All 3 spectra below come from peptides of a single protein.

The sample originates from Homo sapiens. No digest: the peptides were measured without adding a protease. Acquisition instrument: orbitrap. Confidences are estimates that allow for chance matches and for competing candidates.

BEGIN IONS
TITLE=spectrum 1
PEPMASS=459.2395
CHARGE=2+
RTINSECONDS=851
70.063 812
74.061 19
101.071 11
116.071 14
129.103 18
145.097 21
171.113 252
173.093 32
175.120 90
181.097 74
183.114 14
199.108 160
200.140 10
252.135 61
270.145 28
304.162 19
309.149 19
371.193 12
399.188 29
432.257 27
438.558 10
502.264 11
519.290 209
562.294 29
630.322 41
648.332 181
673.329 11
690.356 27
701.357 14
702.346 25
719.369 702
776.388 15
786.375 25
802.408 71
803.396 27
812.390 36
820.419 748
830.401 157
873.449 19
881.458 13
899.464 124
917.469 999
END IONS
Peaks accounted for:
- 175.120: y1 +R
- 304.162: y2 +E
- 432.257: y3 +K
- 519.290: y4 +S
- 648.332: y5 +E
- 719.369: y6 +A
- 820.419: y7 +T
- 199.108: b2 +PT
- 270.145: b3 +A
- 399.188: b4 +E
- 502.264: y4-NH3
- 630.322: y5-H2O
- 701.357: y6-H2O
- 702.346: y6-NH3
- 802.408: y7-H2O
- 803.396: y7-NH3
- 181.097: b2-H2O
- 252.135: b3-H2O
- 171.113: a2
- 371.193: a4
- 917.469: precursor
- 145.097: TA-CO internal
- 173.093: TA internal
- 70.063: Imm-P
- 74.061: Imm-T
Best candidate: PTAESKER
Reliability: high

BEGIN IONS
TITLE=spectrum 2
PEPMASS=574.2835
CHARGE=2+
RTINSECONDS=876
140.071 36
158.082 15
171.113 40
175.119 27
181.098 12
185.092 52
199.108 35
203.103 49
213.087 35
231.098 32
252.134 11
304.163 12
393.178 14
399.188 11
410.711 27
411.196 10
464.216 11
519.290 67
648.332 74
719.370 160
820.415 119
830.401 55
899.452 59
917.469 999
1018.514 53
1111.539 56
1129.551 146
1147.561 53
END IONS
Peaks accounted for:
- 175.119: y1 +R
- 304.163: y2 +E
- 519.290: y4 +SK
- 648.332: y5 +E
- 719.370: y6 +A
- 820.415: y7 +T
- 410.711: y7^2
- 917.469: y8 +P
- 1018.514: y9 +T
- 231.098: b2 +ET
- 899.452: y8-H2O
- 213.087: b2-H2O
- 203.103: a2
- 1147.561: precursor
- 171.113: TP-CO internal
- 181.098: TP-H2O internal
- 199.108: TP internal
- 399.188: PTAE internal
Best candidate: ETPTAESKER
Reliability: high

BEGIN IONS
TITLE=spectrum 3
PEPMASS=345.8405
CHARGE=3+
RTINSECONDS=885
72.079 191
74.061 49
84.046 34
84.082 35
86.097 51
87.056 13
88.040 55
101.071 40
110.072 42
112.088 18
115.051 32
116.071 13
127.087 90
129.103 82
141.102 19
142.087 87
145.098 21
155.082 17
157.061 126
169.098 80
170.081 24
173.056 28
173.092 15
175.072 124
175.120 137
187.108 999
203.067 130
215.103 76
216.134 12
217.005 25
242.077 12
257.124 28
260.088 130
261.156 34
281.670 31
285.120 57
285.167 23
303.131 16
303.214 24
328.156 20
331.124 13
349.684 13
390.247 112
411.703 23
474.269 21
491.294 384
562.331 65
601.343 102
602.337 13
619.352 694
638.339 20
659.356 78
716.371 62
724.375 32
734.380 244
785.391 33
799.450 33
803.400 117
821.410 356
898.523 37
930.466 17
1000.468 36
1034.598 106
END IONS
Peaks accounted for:
- 175.120: y1 +R
- 303.214: y2 +K
- 390.247: y3 +S
- 491.294: y4 +T
- 562.331: y5 +A
- 281.670: y5^2
- 619.352: y6 +G
- 734.380: y7 +D
- 821.410: y8 +S
- 215.103: b2 +DV
- 474.269: y4-NH3
- 601.343: y6-H2O
- 716.371: y7-H2O
- 803.400: y8-H2O
- 88.040: a1
- 187.108: a2
- 145.098: AT-CO internal
- 155.082: AT-H2O internal
- 173.056: DG internal
- 173.092: AT internal
- 175.072: SD-CO internal
- 203.067: SD internal
- 216.134: SK internal
- 242.077: SDG-H2O internal
- 260.088: SDG internal
- 331.124: SDGA internal
- 72.079: Imm-V
- 74.061: Imm-T
- 84.082: Imm-K-NH3
- 112.088: Imm-R-NH3
Best candidate: DVSDGATSKR
Reliability: high

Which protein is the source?
Transforming acidic coiled-coil-containing protein 3 (TACC3, Q9Y6A5).

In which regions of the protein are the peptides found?
DVSDGATSKR (341-350), ETPTAESKER (480-489), PTAESKER (482-489).

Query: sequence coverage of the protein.
20 of 838 residues covered (2%).